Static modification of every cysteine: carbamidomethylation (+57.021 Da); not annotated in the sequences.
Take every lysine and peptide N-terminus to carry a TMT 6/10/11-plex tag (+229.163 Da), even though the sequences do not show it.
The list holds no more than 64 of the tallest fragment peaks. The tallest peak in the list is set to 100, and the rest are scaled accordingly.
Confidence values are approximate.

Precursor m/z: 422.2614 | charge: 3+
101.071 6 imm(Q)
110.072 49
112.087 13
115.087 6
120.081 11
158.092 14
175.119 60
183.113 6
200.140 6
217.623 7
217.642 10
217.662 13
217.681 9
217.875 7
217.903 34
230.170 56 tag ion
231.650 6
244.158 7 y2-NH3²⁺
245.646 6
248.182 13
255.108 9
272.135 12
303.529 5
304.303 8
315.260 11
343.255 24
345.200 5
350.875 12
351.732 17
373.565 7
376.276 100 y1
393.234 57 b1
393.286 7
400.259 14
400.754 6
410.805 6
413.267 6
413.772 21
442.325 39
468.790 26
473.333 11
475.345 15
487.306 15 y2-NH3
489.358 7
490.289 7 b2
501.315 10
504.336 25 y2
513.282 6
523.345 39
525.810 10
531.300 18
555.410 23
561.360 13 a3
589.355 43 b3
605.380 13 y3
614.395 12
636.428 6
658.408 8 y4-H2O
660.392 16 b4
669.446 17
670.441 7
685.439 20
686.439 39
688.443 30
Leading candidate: YPVATQK - 0.99
PTMs: only the fixed ones
Formula: C53[13C]8H99N11[15N]2O15
Monoisotopic mass: 1263.7593 Da
Share of listed intensity explained: 32%
Backbone bonds with an ion: 6 of 6
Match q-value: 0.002
Measured neutral mass: 1263.762 Da
Stretches of unproven order: none

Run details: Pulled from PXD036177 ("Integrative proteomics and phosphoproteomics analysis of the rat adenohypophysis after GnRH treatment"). Taxonomy: Rattus norvegicus. The peptides come from proteins digested with trypsin. Instrument = Q Exactive HF; fragmentation = HCD.